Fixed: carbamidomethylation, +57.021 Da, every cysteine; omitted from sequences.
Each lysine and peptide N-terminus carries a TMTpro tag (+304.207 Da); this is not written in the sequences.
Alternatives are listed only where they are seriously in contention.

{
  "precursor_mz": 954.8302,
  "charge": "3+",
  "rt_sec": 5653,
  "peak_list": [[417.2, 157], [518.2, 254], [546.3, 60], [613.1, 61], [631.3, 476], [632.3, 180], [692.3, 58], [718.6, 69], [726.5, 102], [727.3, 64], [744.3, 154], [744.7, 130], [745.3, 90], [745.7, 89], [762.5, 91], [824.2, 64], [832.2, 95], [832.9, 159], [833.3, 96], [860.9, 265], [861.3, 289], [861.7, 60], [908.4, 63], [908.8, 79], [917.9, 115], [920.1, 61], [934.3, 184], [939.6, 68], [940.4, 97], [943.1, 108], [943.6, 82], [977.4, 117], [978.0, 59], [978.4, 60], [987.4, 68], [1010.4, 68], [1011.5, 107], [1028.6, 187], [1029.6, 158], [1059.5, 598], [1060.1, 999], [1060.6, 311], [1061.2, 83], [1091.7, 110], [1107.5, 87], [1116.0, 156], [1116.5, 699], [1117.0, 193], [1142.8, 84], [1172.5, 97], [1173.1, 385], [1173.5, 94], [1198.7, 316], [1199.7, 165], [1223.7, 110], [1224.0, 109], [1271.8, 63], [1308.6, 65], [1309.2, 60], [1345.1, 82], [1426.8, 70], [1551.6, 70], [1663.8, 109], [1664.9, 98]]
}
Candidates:
- EAADASQ[Deamidated]LTDEDIGLANVILTNGAR (60%)
Assigned peaks: 417.2 = y4; 518.2 = y5; 546.3 = b8²⁺; 631.3 = y6; 632.3 = y6 13C; 726.5 = y7-H2O; 744.3 = b5-H2O or y7; 762.5 = b5; 832.9 = b13²⁺; 861.3 = b14²⁺; 917.9 = b15²⁺; 939.6 = y9-H2O; 940.4 = y9-NH3; 943.1 = y18²⁺; 1011.5 = y10-NH3; 1028.6 = y10; 1060.1 = b18²⁺; 1091.7 = b8; 1107.5 = b19-H2O²⁺; 1116.5 = b19²⁺; 1173.1 = b20²⁺; 1198.7 = y12; 1199.7 = y12 13C; 1223.7 = b21²⁺; 1271.8 = b22-H2O²⁺; 1309.2 = b23²⁺; 1345.1 = b24²⁺; 1426.8 = y14; 1551.6 = b12

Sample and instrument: The sample was prepared from Streptomyces formicae. The proteins underwent trypsin digestion. MS2 spectra: CID, acquired on Orbitrap Eclipse. Fragment m/z values are accurate only to about 0.5.